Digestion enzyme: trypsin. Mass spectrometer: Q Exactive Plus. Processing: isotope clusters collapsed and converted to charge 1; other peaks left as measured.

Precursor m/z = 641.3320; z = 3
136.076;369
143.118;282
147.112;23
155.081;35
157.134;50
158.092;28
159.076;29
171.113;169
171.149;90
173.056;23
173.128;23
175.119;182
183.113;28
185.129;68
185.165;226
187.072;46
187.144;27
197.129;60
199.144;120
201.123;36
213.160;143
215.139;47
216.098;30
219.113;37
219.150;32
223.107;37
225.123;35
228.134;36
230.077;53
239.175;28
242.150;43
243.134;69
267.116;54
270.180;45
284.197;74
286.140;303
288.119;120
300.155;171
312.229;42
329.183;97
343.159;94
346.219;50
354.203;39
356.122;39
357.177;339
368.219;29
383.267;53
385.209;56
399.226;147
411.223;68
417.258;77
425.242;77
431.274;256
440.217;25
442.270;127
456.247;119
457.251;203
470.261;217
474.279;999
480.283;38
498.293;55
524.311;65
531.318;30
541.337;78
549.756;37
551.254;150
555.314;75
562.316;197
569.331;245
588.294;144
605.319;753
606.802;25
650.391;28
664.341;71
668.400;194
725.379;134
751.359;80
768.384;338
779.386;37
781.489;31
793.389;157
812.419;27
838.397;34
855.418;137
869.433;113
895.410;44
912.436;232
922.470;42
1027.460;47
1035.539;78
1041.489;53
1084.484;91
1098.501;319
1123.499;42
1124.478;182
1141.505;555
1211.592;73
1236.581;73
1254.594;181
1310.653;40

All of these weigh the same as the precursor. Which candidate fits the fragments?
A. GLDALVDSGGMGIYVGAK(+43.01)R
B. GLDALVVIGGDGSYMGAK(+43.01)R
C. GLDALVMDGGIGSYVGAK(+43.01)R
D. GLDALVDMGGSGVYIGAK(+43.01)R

Candidate B. Compare the matched b and y ions: 10 for A, 19 for B, 9 for C and 10 for D.

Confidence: 90%
Ion assignments:
mz,ion
136.076,imm(Y)
143.118,a2
157.134,int(AL-CO)
158.092,y1-NH3
159.076,int(DA-CO)
171.113,b2
171.149,int(VV-CO)
173.056,int(GD)
175.119,y1
185.129,int(AL)
185.165,int(LV-CO)
187.072,int(DA)
199.144,int(VV)
213.160,int(LV)
228.134,int(IGG)
230.077,int(GGD)
270.180,int(VIG)
284.197,int(ALV)
286.140,b3
300.155,int(LDA)
312.229,int(LVV)
329.183,a4
343.159,int(IGGD)
346.219,y2
357.177,b4
383.267,int(ALVV)
399.226,int(DALV)
417.258,y3
442.270,a5
457.251,y4-NH3
470.261,b5
474.279,y4
541.337,a6
569.331,b6
588.294,y5-NH3
605.319,y5
650.391,b7-H2O
668.400,b7
751.359,y6-NH3
768.384,y6
781.489,b8
855.418,y7
895.410,y8-NH3
912.436,y8
1027.460,y9
1084.484,y10
1123.499,y11-H2O
1124.478,y11-NH3
1141.505,y11
1236.581,y12-H2O
1254.594,y12